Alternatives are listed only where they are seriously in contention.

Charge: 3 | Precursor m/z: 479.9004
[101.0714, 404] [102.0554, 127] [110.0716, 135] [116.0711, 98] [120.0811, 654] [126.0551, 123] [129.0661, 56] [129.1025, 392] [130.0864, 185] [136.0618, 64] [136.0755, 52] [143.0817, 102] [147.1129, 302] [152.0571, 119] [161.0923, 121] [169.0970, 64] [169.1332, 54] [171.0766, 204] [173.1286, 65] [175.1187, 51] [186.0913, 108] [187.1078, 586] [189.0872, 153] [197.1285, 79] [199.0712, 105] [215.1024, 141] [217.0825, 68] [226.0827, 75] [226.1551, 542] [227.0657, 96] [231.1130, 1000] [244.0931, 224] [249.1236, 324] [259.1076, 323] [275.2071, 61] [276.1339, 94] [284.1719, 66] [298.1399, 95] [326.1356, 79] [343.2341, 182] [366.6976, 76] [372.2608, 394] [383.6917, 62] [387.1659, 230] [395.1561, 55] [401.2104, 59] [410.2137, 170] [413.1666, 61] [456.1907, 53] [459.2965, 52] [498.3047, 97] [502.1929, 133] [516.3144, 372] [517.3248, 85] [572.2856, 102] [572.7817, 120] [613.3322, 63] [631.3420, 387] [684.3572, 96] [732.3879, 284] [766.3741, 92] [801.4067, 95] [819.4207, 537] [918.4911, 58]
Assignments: Imm-F = 120.0811; internal-VS = 187.1078; internal-PK = 226.1551; y8 = 819.4207; Imm-Q = 101.0714; y3 = 372.2608; y1-H2O = 129.1025; y6 = 631.3420; y5 = 516.3144; a2 = 249.1236; b2-H2O = 259.1076; y1 = 147.1129; y7 = 732.3879; b3-H2O = 387.1659; internal-QD = 244.0931; internal-ST-H2O = 171.0766; y1-NH3 = 130.0864; y8^2 = 410.2137; internal-ST = 189.0872; internal-DV = 215.1024; b4-H2O = 502.1929; a1 = 102.0554; internal-ST-CO = 161.0923; y11-NH3^2 = 572.7817; internal-TD-H2O = 199.0712; y11-H2O^2 = 572.2856; y5-H2O = 498.3047; y8-H2O = 801.4067; internal-FQ = 276.1339; y7^2 = 366.6976; internal-TD = 217.0825; internal-VS-H2O = 169.0970; y6-H2O = 613.3322; y2 = 275.2071; y8-H2O^2 = 401.2104; y9 = 918.4911; y4 = 459.2965
Putative peptide: EFQDVSTDGSPKK (confident, 99%)
Formula: C61H96N16O24; Share of listed intensity explained: 72%; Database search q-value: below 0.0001

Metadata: The sample comes from Drosophila melanogaster. For digestion, trypsin was used. Spectra were acquired by HCD fragmentation; the instrument was Q Exactive.